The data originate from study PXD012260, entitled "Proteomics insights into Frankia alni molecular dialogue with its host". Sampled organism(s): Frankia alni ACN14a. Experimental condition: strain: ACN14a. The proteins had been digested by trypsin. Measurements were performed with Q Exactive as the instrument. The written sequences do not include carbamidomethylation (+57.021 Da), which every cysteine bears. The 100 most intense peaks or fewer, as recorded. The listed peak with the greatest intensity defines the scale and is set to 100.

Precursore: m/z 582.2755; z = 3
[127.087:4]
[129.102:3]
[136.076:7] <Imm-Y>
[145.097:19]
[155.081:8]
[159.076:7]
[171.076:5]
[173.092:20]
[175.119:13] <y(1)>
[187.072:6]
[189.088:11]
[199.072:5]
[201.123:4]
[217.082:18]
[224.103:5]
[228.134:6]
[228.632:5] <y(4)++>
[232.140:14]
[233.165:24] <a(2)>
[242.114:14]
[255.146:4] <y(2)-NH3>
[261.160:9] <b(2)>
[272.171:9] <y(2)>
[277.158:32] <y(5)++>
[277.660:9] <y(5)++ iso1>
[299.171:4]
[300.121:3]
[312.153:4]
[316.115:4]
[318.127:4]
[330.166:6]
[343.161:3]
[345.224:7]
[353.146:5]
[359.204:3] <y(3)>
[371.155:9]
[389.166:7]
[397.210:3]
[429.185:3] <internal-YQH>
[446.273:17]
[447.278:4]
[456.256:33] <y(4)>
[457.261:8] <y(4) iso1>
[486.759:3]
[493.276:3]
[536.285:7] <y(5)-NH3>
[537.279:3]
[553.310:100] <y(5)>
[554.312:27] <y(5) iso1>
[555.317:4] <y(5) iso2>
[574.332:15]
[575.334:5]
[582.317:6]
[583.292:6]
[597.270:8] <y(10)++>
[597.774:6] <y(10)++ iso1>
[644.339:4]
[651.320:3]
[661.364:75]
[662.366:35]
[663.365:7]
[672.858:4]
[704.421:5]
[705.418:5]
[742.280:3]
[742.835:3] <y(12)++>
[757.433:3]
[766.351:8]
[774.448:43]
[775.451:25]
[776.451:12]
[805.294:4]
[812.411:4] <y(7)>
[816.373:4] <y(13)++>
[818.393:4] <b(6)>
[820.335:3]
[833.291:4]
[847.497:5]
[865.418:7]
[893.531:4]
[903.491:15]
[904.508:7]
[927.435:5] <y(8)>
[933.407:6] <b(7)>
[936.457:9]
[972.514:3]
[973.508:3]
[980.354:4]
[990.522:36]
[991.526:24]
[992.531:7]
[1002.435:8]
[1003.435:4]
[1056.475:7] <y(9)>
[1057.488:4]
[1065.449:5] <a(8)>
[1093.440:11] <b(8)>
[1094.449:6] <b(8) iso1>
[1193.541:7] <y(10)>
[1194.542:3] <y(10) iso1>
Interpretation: IFYQHEDCVPPSPR (prob. 0.99)
Modifications: only the fixed ones | Chemical formula: C78H113N21O23S | Monoisotopic mass: 1743.8039 Da | Intensity explained: 36% | Backbone bonds with an ion: 12 of 13 | Measured neutral mass: 1743.805 Da | Order taken from the database: Y3-Q4
Likely also present: ATSELSQTLGR/2 at m/z 581.81, with b(2) 173.09, y(2) 232.14, y(3) 345.22, b(4) 389.17, y(4) 446.27, y(5) 574.33, y(6) 661.36, y(7) 774.45, y(8) 903.49, y(9) 990.52